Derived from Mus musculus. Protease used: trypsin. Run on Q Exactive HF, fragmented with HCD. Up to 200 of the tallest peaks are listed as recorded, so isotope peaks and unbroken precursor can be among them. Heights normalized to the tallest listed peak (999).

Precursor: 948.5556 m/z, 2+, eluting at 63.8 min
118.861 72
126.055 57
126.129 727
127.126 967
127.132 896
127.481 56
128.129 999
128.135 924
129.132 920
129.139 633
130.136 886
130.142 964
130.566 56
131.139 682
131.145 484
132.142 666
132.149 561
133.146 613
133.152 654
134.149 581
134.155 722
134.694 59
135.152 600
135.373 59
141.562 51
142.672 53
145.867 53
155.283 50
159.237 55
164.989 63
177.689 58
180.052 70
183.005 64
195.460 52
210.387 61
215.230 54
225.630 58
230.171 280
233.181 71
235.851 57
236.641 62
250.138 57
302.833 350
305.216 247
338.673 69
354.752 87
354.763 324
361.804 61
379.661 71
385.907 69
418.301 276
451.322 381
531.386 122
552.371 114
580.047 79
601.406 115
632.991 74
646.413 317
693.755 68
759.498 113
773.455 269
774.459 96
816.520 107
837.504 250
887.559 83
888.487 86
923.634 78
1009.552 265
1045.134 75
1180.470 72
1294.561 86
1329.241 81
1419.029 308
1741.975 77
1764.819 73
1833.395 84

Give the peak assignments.
y(1): 451.322
y(2): 552.371
y(5): 837.504
y(7): 1009.552
b(1): 418.301
b(2): 531.386
b(3): 646.413
b(4): 759.498
b(5): 816.520
b(6): 887.559
intact tag: 305.216
reporter: 126.129
reporter: 127.126
reporter: 127.132
reporter: 128.129
reporter: 128.135
reporter: 129.132
reporter: 129.139
reporter: 130.136
reporter: 130.142
reporter: 131.139
reporter: 131.145
reporter: 132.142
reporter: 132.149
reporter: 133.146
reporter: 133.152
reporter: 134.149
reporter: 134.155
reporter: 135.152

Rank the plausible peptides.
(+304.21)-LLDLGAGDGEVTK(+304.21)
Assignment confidence: firm, 99%
Competing matches: none

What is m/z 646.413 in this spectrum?
The peak at m/z 646.413 is b(3): the first 3 residues (LLD), charge 1+.

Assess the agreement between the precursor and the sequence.
Computed m/z 948.5503, giving +5.6 ppm error.

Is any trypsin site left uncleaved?
None.